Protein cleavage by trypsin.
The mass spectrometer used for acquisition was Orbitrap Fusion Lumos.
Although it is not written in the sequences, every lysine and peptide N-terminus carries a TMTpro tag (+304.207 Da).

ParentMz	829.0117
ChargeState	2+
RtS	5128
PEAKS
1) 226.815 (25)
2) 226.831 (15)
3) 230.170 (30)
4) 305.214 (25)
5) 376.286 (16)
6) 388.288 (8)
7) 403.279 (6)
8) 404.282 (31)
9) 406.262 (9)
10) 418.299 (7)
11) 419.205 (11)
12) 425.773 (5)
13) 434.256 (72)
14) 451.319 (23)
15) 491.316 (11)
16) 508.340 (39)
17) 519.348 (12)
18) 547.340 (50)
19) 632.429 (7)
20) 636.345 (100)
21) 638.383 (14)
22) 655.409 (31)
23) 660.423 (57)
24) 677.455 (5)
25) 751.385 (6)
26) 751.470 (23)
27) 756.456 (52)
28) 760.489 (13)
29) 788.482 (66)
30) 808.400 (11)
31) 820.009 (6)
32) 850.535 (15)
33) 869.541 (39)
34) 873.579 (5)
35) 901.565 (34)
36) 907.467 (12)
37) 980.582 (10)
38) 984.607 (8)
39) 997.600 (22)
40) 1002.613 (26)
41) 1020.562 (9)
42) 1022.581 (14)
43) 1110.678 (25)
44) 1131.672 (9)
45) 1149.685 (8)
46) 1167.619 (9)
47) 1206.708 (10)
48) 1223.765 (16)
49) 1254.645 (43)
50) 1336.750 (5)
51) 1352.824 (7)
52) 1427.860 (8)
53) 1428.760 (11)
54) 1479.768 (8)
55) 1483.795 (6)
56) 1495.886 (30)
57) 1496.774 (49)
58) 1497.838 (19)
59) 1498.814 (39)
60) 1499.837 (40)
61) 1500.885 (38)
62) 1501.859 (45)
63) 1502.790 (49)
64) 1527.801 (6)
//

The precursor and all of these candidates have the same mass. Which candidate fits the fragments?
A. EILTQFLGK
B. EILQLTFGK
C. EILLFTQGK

The peptide is EILQLTFGK (B).

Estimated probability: 0.99
Matched peaks: tag ion (305.214) | a1 (406.262) | b1 (434.256) | y1 (451.319) | y2-NH3 (491.316) | y2 (508.340) | a2 (519.348) | b2 (547.340) | a3 (632.429) | y3-NH3 (638.383) | y3 (655.409) | b3 (660.423) | y4 (756.456) | a4 (760.489) | b4 (788.482) | precursor-H2O++ (820.009) | y5 (869.541) | b5 (901.565) | b6-H2O (984.607) | y6 (997.600) | b6 (1002.613) | y7 (1110.678) | b7-H2O (1131.672) | b7 (1149.685) | b8 (1206.708) | y8 (1223.765)